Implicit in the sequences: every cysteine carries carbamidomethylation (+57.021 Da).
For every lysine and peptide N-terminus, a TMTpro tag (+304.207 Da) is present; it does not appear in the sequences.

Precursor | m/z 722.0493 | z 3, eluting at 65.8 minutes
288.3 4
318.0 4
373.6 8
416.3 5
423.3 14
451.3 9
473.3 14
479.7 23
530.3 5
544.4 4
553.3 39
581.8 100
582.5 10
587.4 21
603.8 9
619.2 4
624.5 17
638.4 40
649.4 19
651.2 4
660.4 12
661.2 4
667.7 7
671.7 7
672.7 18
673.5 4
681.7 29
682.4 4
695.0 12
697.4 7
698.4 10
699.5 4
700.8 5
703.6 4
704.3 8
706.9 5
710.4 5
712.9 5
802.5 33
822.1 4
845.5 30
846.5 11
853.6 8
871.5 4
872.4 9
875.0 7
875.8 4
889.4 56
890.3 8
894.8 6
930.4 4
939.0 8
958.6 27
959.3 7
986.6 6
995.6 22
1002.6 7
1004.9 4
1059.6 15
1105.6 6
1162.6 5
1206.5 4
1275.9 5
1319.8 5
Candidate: TENPVIM[Oxidation]GLSSQNGQLR
Chance of being right: 99%
Modified residues: oxidation on M7; Chemical formula: C84[13C]7H155N25[15N]2O31S; Error: -0.8 ppm; Bonds covered: 12 of 16; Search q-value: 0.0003; Protein match: Probable ATP-dependent RNA helicase DDX6 (DDX6, P26196); Observed mass: 2163.126 Da; Residues the ladder does not order: T1-N3, P4-V5, S11-Q12
Interpreted peaks: 581.8 [b8²⁺], 889.4 [y8], 638.4 [b9²⁺], 553.3 [b7²⁺], 802.5 [y7], 845.5 [b5], 681.7 [b10²⁺], 958.6 [b6], 995.6 [b16²⁺], 587.4 [y5], 649.4 [b3], 1059.6 [y10], 423.3 [b5²⁺], 473.3 [y4], 660.4 [y12²⁺], 698.4 [y6-NH3], 603.8 [y11²⁺], 890.3 [y8 M+1], 939.0 [b15²⁺], 697.4 [y6-H2O], 875.0 [b14²⁺], 1002.6 [y9], 986.6 [b16-H2O²⁺], 1105.6 [b7], 416.3 [y3], 1162.6 [b8], 530.3 [y10²⁺], 1319.8 [y12], 288.3 [y2], 1206.5 [y11], 699.5 [y6-NH3 M+1]

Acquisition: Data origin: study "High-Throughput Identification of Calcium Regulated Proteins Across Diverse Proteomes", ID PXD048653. The sample comes from Homo sapiens. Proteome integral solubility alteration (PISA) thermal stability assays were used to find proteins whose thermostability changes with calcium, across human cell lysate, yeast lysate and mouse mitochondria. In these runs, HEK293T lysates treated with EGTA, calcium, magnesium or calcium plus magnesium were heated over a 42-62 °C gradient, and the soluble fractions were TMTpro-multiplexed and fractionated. Sample details: strain: HEK293T; material: cell lysate, soluble fraction after heating; treatment: thermal gradient 42-62 °C (PISA); fraction: 3. Protein cleavage by trypsin. Instrument: Orbitrap Eclipse; fragmentation: CID. Fragments were measured at unit resolution, so match them within 0.5 m/z.